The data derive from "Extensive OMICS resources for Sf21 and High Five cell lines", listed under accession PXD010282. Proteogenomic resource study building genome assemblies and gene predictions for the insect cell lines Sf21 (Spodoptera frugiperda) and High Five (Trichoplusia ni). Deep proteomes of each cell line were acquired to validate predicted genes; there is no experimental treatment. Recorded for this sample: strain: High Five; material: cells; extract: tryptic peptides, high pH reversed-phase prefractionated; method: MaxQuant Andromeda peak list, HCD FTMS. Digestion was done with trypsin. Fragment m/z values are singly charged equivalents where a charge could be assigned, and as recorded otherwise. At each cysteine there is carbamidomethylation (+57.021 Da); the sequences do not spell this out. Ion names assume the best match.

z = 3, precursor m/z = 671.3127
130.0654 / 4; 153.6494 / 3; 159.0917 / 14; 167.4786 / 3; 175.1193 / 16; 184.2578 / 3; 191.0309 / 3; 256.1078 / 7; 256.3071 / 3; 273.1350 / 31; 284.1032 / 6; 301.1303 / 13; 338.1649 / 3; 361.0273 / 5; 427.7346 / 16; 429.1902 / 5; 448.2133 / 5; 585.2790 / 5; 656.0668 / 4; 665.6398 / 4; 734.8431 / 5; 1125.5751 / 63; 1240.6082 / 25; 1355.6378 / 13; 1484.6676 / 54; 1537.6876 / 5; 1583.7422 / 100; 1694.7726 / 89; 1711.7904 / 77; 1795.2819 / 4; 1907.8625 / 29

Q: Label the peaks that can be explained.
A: y1 = 175.1193; y4 = 448.2133; y5 = 585.2790; y7^2 = 427.7346; y10 = 1125.5751; y11 = 1240.6082; y12 = 1355.6378; y13 = 1484.6676; y14 = 1583.7422; y15 = 1711.7904; b2 = 301.1303; b3 = 429.1902; y15-NH3 = 1694.7726; b2-NH3 = 284.1032; a2 = 273.1350; p-NH3^3 = 665.6398; imm W = 159.0917

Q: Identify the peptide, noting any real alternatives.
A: NWQVEDDGVDRIHASDR
Probability correct: 0.99

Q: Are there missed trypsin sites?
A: 1 missed: after R11.

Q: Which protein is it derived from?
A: Exportin-2 (LOC113494292, A0A7E5VJ98, Trichoplusia ni), residues 74 to 90.

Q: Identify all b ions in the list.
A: b2 and b3.

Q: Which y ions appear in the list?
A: y1, y4, y5, y7, y10, y11, y12, y13, y14 and y15.